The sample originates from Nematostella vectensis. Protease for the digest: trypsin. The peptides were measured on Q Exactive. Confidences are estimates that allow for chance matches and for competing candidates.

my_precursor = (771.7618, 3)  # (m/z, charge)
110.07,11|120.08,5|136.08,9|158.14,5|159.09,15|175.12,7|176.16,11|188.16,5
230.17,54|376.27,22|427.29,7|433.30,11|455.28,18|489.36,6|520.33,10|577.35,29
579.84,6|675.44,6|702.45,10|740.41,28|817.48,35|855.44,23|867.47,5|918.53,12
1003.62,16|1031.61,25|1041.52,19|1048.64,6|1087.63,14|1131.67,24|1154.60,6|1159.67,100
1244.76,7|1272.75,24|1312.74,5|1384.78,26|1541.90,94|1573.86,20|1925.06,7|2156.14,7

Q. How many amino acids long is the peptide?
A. 14 amino acid residues.

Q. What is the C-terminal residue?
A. Lysine (K).

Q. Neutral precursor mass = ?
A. 2312.264 Da, calculated as (m/z − 1.00728) × 3.

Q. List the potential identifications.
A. [TMT6plex]-K[TMT6plex]DDTLQIWDYGSGK[TMT6plex] [confident]

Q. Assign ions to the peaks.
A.
- 136.08: Y immonium
- 159.09: W immonium
- 230.17: tag ion
- 376.27: y1
- 433.30: y2
- 520.33: y3
- 577.35: y4
- 702.45: b2
- 740.41: y5
- 817.48: b3
- 855.44: y6
- 918.53: b4
- 1003.62: a5
- 1031.61: b5
- 1041.52: y7
- 1131.67: a6
- 1154.60: y8
- 1159.67: b6
- 1244.76: a7
- 1272.75: b7
- 1573.86: b9

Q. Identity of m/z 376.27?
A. The ion y1 accounts for m/z 376.27: the last residue (K), charge 1+.

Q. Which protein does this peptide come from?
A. Anaphase-promoting complex subunit 4-like WD40 domain-containing protein (NEMVEDRAFT_v1g94579, A7RV80), residues 230 to 243.

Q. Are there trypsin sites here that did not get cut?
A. n = 1; after K1.

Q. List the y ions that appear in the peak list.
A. y1, y2, y3, y4, y5, y6, y7 and y8.